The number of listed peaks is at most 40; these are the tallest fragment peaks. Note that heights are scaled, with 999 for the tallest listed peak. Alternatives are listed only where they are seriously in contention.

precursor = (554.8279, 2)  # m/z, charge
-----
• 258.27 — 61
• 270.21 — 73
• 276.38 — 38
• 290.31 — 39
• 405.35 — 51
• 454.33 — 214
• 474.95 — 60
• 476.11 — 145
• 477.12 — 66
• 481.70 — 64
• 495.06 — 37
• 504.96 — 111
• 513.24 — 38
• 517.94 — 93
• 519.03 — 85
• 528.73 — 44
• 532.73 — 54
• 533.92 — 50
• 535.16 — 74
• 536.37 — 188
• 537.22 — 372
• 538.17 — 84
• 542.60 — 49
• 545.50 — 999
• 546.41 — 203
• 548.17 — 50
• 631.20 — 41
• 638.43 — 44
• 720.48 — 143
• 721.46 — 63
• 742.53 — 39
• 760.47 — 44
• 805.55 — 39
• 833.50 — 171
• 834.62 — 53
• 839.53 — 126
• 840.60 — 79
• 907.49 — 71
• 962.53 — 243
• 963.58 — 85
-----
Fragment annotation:
b2 270.21
precursor-H2O(2+) 545.50
b6 720.48
b6 13C 721.46
y6 742.53
a7 805.55
b7 833.50
b7 13C 834.62
y7 839.53
y7 13C 840.60
b8 962.53
b8 13C 963.58
Rank 1: RLPPQQIEK
Certainty: 90%
Runners-up: none
Chemical formula: C49H85N15O14
Monoisotopic mass: 1107.6400 Da
Error: +1.1 ppm
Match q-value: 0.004
Order not shown by the fragments: R1-L2, P4-Q6

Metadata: Organism of origin: Mus musculus. Conditions of this sample: material: heart ventricle lysate; treatment: IgG isotype control antibody. Digestion: trypsin. The spectra come from LTQ Orbitrap Discovery, and fragmentation was by CID. Low-resolution MS/MS; allow 0.5 m/z on fragment masses.